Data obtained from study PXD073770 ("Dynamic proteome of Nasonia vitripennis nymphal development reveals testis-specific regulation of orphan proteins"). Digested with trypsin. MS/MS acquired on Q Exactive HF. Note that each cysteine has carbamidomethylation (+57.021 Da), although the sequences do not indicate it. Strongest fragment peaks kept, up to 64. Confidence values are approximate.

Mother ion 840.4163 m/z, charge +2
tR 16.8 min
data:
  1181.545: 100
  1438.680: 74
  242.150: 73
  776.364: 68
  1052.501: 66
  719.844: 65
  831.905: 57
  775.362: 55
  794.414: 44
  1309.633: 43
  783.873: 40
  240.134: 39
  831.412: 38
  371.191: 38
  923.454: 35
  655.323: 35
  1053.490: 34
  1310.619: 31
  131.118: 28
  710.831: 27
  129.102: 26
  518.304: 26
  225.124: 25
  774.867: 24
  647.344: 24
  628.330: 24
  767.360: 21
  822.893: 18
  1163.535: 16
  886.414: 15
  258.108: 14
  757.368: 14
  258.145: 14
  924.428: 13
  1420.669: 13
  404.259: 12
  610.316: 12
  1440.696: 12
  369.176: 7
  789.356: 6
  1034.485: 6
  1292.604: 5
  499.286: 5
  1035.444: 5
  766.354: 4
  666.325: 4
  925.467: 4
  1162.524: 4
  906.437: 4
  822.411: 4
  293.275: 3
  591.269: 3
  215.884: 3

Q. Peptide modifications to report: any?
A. None to report.

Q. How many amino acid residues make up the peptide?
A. The peptide has 13 residues.

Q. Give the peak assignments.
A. 404.259 [y3 +TRK], 518.304 [y4 +N], 647.344 [y5 +E], 794.414 [y6 +F], 923.454 [y7 +E], 1052.501 [y8 +E], 1181.545 [y9 +E], 591.269 [y9^2], 1309.633 [y10 +K], 655.323 [y10^2], 1438.680 [y11 +E], 719.844 [y11^2], 783.873 [y12^2 +Q], 242.150 [b2 +IQ], 371.191 [b3 +E], 499.286 [b4 +K], 628.330 [b5 +E], 757.368 [b6 +E], 886.414 [b7 +E], 1162.524 [b9 +FE], 767.360 [b12^2 +NTR], 129.102 [y1-H2O], 906.437 [y7-NH3], 1034.485 [y8-H2O], 1163.535 [y9-H2O], 1292.604 [y10-NH3], 1420.669 [y11-H2O], 710.831 [y11-H2O^2], 774.867 [y12-H2O^2], 775.362 [y12-NH3^2], 225.124 [b2-NH3], 610.316 [b5-H2O], 831.412 [p-H2O^2], 831.905 [p-NH3^2], 240.134 [internal EK-H2O], 258.108 [internal QE], 258.145 [internal EK]

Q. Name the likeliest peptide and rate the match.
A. IQEKEEEFENTRK
Confidence in the match: 99%

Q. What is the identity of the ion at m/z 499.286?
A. The ion observed at m/z 499.286 is b4. It represents the first 4 residues (IQEK), charge 1+.

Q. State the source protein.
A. Myosin heavy chain, muscle (A0A7M7PYU5), residues 1635 to 1647; the same sequence is also encoded elsewhere (other genes: 29).

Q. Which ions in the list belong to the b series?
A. b2, b3, b4, b5, b6, b7, b9 and b12.

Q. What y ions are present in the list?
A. y3, y4, y5, y6, y7, y8, y9, y10, y11 and y12.